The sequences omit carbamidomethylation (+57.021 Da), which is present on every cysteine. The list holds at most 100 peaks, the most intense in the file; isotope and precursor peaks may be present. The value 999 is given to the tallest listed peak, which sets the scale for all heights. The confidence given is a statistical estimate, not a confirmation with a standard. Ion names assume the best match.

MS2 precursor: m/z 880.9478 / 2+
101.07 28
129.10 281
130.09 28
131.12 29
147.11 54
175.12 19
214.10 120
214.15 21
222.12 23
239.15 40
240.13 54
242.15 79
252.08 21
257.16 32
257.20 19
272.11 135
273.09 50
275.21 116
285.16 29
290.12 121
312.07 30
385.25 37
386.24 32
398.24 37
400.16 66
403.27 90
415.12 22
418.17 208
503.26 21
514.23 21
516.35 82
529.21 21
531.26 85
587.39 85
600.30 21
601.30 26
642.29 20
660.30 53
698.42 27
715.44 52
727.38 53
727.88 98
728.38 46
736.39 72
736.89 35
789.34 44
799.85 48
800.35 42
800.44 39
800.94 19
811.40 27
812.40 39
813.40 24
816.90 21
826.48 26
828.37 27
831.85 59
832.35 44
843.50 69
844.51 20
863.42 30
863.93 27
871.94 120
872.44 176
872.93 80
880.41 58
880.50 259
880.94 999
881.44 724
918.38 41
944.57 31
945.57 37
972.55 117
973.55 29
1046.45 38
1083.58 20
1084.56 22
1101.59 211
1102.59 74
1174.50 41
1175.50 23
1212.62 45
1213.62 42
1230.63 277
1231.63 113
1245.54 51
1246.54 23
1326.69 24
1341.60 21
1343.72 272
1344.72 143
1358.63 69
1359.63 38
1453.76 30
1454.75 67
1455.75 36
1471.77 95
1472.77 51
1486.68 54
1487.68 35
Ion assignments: -
Possible sequences: no peptide assigned
Observed mass: 1759.881 Da

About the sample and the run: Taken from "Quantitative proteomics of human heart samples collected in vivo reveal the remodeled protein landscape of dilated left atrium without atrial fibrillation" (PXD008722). Sampled organism(s): Homo sapiens. Deep label-free proteomics of cardiac biopsies taken during mitral valve surgery from patients with mitral valve regurgitation and dilated left atrium but no atrial fibrillation, comparing right atrium, left atrium and left ventricle. These runs cover only right atrial biopsies from three individuals, each pre-fractionated into 12 high-pH fractions. Sample details: material: right atrium biopsy; clinical group: mitral valve regurgitation; fraction: 11. Digest: trypsin. Spectra were acquired by HCD fragmentation; the instrument was Q Exactive.